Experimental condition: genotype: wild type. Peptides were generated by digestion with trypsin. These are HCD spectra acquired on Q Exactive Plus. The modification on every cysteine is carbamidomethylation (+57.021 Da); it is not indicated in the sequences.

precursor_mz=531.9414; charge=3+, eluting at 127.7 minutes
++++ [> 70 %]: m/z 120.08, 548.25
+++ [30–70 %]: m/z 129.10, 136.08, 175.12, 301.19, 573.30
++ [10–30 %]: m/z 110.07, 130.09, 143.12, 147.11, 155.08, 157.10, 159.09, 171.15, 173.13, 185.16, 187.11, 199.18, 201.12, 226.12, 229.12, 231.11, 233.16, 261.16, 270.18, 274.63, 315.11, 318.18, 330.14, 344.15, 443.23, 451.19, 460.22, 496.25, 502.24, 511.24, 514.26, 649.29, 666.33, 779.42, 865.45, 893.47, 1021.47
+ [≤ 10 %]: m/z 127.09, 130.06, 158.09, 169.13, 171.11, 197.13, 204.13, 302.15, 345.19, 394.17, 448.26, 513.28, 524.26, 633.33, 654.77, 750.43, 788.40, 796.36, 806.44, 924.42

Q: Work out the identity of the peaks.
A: 147.11 y1 +K; 394.17 y3 +CS; 451.19 y4 +G; 548.25 y5 +P; 274.63 y5++; 649.29 y6 +T; 796.36 y7 +F; 924.42 y9 +GA; 1021.47 y10 +P; 511.24 y10++; 157.10 b2 +GV; 270.18 b3 +L; 130.09 y1-NH3; 502.24 y10-H2O++; 129.10 a2; 226.12 PGA internal; 315.11 PGC internal; 318.18 LFG internal; 120.08 Imm-F

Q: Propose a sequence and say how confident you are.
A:
* GVLFGVPGAFTPGCSK (0.99)

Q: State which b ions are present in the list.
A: b2 and b3.

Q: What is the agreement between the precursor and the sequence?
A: By calculation the m/z is 531.9413, which means an error of +0.2 ppm.